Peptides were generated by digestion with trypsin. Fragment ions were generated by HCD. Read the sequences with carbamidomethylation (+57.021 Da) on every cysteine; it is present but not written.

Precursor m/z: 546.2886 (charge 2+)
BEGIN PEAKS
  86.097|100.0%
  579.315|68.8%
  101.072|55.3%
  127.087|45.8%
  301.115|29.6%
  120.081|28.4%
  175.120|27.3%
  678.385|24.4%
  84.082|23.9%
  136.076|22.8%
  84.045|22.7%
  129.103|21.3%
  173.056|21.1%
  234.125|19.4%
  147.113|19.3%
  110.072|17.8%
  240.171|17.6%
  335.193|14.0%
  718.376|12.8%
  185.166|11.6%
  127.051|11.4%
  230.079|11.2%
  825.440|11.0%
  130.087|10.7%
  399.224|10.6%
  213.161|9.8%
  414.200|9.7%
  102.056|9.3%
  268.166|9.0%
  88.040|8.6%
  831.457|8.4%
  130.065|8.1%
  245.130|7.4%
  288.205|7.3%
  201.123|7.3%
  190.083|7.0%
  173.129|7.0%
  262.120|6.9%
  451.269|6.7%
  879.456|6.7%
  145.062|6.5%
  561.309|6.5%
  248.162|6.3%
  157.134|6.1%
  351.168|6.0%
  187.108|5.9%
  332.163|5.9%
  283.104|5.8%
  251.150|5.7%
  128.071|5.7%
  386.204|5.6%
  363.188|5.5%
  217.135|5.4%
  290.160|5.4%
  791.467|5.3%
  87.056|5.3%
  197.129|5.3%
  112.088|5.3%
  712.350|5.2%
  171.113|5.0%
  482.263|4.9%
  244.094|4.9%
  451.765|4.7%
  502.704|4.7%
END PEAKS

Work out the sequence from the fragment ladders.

The precursor at m/z 546.2886, charge 2+, has a neutral mass of 1090.563 Da.

Reading the y ions from the C-terminus, with water plus a proton (19.018) as the start:
y1 147.113: +128.095 = K
y2 248.162: +101.049 = T
y3 335.193: +87.031 = S
y4 482.263: +147.070 = F
y5 579.315: +97.052 = P
y6 678.385: +99.070 = V
y7 791.467: +113.082 = L/I
What is left from the last y ion to MH+: 300.10 = tentatively H + Y, or N + W, order unknown

b ions: N-terminus first, starting mass one proton (1.007):
b2 173.056: +172.049 = tentatively D + G, order unknown
b3 301.115: +128.059 = Q
b4 414.200: +113.085 = L/I

These steps get as far as (172.049 Da)QLVPFSTK, leaving the gaps open. Leu and Ile weigh the same, so both are written L.

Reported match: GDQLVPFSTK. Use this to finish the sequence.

GD weighs 172.048, for the gap of 172.049.
Whole peptide: calculated 1090.566 Da, measured 1090.563.

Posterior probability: 99%
Assigned peaks: 84.045 [Imm-Q-NH3], 84.082 [Imm-K-NH3], 86.097 [Imm-L/I], 88.040 [Imm-D], 101.072 [Imm-Q], 120.081 [Imm-F], 129.103 [y1-H2O], 130.087 [y1-NH3], 145.062 [a2], 147.113 [y1], 173.056 [b2], 185.166 [internal-LV-CO], 197.129 [internal-VP], 213.161 [internal-LV], 217.135 [internal-PF-CO], 244.094 [internal-DQ], 245.130 [internal-PF], 248.162 [y2], 283.104 [b3-H2O], 290.160 [y5++], 301.115 [b3], 332.163 [internal-PFS], 335.193 [y3], 386.204 [a4], 414.200 [b4], 482.263 [y4], 561.309 [y5-H2O], 579.315 [y5], 678.385 [y6], 791.467 [y7]